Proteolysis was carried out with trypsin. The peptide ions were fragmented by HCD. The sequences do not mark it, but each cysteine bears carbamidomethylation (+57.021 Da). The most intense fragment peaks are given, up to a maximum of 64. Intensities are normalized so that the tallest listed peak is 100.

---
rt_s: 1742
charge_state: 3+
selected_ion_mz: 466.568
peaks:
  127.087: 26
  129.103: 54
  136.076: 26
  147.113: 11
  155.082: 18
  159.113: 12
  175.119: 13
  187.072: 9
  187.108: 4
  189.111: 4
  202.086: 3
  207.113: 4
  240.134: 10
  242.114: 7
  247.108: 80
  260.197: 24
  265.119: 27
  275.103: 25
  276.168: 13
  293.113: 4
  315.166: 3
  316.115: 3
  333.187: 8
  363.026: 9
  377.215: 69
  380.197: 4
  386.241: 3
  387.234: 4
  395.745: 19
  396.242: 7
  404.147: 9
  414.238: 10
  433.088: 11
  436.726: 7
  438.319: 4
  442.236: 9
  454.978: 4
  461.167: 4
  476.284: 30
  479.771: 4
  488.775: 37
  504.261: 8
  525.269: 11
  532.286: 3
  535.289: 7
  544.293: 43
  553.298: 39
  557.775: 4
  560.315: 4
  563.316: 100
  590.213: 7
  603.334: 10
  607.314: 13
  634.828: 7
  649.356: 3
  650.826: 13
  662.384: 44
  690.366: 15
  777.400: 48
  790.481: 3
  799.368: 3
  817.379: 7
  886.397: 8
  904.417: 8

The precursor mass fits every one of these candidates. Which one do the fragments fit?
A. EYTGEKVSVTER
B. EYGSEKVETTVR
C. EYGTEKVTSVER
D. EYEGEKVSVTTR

EYEGEKVSVTTR, candidate D. Matched b and y ions: 5 for A, 5 for B, 5 for C and 13 for D.

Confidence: confident, 99%
Ion assignments: 563.316 -> y5, 377.215 -> y3, 662.384 -> y6, 544.293 -> y10-H2O 2+, 553.298 -> y10 2+, 488.775 -> y9 2+, 476.284 -> y4, 265.119 -> a2, 136.076 -> immonium Y, 275.103 -> b2-H2O, 395.745 -> y7 2+, 276.168 -> y2, 175.119 -> y1, 159.113 -> internal VS-CO, 414.238 -> internal GEKV, 187.072 -> internal EG, 404.147 -> b3-H2O, 590.213 -> b5-H2O, 634.828 -> y11 2+, 817.379 -> b7-H2O, 479.771 -> y9-H2O 2+, 187.108 -> internal VS, 189.111 -> y3 2+, 387.234 -> y7-NH3 2+, 461.167 -> b4-H2O, 293.113 -> b2, 790.481 -> y7, 315.166 -> internal GEK, 316.115 -> internal EGE